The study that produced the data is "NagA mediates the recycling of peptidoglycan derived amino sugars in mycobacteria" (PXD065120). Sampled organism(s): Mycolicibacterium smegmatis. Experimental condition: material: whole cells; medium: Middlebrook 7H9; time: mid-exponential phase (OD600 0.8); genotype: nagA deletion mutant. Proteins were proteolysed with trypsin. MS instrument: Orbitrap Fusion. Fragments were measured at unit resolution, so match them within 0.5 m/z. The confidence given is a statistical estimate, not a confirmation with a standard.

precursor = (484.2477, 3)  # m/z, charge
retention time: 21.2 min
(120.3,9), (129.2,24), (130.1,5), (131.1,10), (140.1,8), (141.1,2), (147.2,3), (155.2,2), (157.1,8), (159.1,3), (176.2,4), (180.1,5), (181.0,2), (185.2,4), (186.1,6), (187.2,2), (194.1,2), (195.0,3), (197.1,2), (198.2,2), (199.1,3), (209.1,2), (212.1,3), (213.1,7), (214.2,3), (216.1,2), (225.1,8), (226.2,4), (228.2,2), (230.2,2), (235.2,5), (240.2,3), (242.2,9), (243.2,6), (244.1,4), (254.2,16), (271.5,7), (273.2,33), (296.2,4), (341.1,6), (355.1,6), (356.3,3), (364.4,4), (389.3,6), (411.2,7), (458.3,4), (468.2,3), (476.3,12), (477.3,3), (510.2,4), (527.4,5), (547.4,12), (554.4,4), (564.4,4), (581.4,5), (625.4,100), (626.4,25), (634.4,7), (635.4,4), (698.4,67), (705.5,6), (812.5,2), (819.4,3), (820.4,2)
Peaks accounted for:
y1 +K 147.2
y4 +GGK 389.3
y5 +S 476.3
y6 +A 547.4
y7 +S 634.4
y8 +A 705.5
y9 +N 819.4
b2 +IQ 242.2
y5-H2O 458.3
b2-NH3 225.1
b4-NH3 468.2
y1-H2O or y2-H2O++ 129.2
imm F 120.3
y5 isotope 477.3
y9 isotope 820.4
Candidates, best first:
* IQQDFNASASGGKK (prob. 99%)
Theoretical neutral mass: 1449.7212 Da; Share of listed intensity explained: 21%; Bonds covered: 8 of 13; Source protein: Catalase-peroxidase 2 (katG2, A0QXX7); Location: 531-544